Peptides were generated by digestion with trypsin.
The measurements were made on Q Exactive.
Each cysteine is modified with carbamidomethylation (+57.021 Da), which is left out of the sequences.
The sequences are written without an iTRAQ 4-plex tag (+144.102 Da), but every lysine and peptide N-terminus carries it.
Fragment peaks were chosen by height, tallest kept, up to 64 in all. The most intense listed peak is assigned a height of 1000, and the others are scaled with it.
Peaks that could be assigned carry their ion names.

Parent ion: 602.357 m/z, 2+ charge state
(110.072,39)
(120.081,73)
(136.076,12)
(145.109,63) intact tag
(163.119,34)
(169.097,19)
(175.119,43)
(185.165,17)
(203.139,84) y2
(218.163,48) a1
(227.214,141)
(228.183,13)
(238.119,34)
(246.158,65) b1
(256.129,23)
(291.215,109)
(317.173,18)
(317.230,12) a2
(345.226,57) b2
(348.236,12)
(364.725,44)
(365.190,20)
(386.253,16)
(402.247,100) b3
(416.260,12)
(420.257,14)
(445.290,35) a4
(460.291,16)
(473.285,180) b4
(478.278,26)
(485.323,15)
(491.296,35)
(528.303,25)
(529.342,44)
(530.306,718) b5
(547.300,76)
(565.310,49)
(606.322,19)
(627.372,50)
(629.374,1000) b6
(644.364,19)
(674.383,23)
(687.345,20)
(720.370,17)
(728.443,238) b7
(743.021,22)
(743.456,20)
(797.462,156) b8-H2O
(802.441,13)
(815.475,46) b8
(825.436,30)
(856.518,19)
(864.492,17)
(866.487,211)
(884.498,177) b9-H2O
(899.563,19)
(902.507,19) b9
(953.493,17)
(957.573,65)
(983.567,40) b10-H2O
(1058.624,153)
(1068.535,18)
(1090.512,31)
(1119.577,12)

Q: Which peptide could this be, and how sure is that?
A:
- TVGAGVVSSVIA	near certain
Further peaks fit a co-eluting peptide: GYLSPYFINDAEK (3+, m/z 602.32): 291.215 y1, 420.257 y2, 478.278 b3, 491.296 y3, 565.310 b4, 606.322 y4, 720.370 y5